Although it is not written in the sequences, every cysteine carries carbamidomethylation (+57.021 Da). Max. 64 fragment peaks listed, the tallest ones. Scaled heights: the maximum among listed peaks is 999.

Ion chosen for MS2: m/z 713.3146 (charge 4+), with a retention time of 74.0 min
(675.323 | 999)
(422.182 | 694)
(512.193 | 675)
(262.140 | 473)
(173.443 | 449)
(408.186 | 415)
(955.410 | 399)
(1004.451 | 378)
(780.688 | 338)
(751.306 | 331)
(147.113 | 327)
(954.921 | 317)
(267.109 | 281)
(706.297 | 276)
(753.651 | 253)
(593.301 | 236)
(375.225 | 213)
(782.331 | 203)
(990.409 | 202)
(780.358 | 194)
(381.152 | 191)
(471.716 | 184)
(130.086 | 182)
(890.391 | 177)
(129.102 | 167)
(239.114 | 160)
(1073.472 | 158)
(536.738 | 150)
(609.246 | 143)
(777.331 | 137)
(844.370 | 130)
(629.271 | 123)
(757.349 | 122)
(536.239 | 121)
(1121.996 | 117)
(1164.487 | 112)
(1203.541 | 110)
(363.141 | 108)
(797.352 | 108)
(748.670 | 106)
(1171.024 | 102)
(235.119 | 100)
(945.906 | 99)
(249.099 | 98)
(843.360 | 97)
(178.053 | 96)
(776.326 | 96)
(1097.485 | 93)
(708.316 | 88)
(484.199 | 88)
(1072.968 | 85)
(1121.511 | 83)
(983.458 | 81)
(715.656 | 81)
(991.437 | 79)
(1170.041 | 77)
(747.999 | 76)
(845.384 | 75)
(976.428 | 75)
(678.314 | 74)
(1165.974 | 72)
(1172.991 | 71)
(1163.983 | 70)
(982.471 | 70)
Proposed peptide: HENMPPHVEADEDIRDEQDSMLDK
Estimated confidence: near certain
Formula: C116H180N34O46S2
Error: +2.1 ppm
Explained intensity: 73%
Neutral mass: 2849.229 Da
Stretches of unproven order: H1-E2, A10-D11, E12-D13, I14-Q18
Labelled peaks: y1 at 147.113, y2 at 262.140, y3 at 375.225, y5 at 593.301, y6 at 708.316, y11^2 at 675.323, y13^2 at 797.352, y15^2 at 890.391, y16^2 at 954.921, y17^2 at 1004.451, y18^2 at 1072.968, y18^3 at 715.656, y19^2 at 1121.511, y19^3 at 747.999, y20^2 at 1170.041, y20^3 at 780.358, b2 at 267.109, b3 at 381.152, b4 at 512.193, b5 at 609.246, b6 at 706.297, b7 at 843.360, b7^2 at 422.182, b8^2 at 471.716, b9^2 at 536.239, b11^2 at 629.271, b13^2 at 751.306, b20^2 at 1172.991, b20^3 at 782.331, y1-18 at 129.102, y1-17 at 130.086, y16-18^2 at 945.906, b2-18 at 249.099, b3-18 at 363.141, b20-18^2 at 1163.983, b20-17^2 at 1164.487, a2 at 239.114, a4 at 484.199, internal-PH at 235.119, b9^2 M+1 at 536.738, y20^3 M+1 at 780.688, y18^2 M+1 at 1073.472

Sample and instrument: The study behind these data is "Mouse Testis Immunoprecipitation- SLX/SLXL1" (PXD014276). Sampled organism(s): Mus musculus. Recorded for this sample: material: testis lysate; treatment: SLX/SLXL1 antibody immunoprecipitation. The peptides come from proteins digested with trypsin. Spectra were acquired by HCD fragmentation.